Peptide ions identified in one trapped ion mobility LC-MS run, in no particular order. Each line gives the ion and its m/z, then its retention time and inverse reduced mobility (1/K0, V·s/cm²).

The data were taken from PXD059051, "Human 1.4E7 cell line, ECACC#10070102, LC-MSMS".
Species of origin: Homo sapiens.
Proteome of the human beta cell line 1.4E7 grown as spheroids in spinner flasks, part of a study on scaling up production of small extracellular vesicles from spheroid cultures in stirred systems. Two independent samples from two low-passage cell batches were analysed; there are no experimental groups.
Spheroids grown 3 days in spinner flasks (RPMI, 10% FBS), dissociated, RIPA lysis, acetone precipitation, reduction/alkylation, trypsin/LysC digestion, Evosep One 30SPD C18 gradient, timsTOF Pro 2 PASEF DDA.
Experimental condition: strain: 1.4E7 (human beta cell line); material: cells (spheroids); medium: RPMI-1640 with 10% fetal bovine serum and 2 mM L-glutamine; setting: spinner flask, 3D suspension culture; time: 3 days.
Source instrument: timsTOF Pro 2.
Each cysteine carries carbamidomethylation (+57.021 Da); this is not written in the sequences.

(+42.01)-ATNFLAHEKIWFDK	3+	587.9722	37.3	0.806
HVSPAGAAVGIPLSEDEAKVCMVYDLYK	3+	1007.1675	36.7	1.079
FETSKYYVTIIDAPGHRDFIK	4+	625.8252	30.7	0.872
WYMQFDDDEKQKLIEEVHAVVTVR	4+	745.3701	40.7	0.938
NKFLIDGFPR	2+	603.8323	29.7	0.901
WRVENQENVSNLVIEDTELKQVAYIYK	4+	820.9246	37.3	1.000
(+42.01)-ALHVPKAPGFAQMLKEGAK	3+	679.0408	32.4	0.996
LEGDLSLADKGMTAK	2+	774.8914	20.9	1.047
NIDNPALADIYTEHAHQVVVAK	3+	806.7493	29.7	1.015
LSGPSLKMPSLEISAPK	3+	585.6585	33.2	0.817
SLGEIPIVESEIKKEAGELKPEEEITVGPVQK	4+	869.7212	37.9	1.042
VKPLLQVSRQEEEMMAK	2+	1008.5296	24.3	1.238
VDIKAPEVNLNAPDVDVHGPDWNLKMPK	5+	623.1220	33.6	0.909
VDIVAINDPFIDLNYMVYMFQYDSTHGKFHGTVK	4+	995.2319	42.4	1.099
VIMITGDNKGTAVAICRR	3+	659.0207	20.2	0.943
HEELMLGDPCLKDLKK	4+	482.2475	23.2	0.756
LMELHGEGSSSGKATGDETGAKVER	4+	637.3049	10.5	0.920
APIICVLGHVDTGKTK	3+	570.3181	26.3	0.842
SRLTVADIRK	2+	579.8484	11.5	0.887
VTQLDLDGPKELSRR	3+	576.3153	19.4	0.839
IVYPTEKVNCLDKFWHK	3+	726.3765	29.2	0.947
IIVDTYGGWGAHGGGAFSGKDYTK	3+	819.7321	27.1	1.053
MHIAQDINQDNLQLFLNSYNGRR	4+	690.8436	35.5	0.895
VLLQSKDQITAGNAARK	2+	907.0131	12.5	1.171
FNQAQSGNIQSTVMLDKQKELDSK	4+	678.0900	21.9	0.893
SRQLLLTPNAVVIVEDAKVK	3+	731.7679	34.0	0.995
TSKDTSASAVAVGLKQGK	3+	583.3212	11.9	0.914
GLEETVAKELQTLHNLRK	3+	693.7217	36.4	0.903
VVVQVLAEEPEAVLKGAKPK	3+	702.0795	32.0	0.906
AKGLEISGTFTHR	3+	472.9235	17.2	0.786
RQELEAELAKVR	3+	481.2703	18.7	0.806
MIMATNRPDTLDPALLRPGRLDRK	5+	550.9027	27.1	0.865
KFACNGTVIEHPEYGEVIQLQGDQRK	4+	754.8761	24.9	0.986
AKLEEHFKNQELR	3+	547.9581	10.4	0.810
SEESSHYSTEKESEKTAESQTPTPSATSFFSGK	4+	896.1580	20.7	0.972
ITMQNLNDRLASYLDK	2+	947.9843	34.8	1.161
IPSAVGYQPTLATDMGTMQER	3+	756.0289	32.2	0.994
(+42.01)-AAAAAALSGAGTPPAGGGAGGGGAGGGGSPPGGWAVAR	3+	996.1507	35.9	1.240
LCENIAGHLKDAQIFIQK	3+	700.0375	31.2	0.946
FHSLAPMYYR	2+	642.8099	22.9	0.945
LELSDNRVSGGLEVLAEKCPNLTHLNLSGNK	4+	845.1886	35.4	1.027
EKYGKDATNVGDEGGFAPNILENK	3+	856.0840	25.6	0.932
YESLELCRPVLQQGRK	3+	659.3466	21.2	0.857
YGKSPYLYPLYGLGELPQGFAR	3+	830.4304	40.9	0.974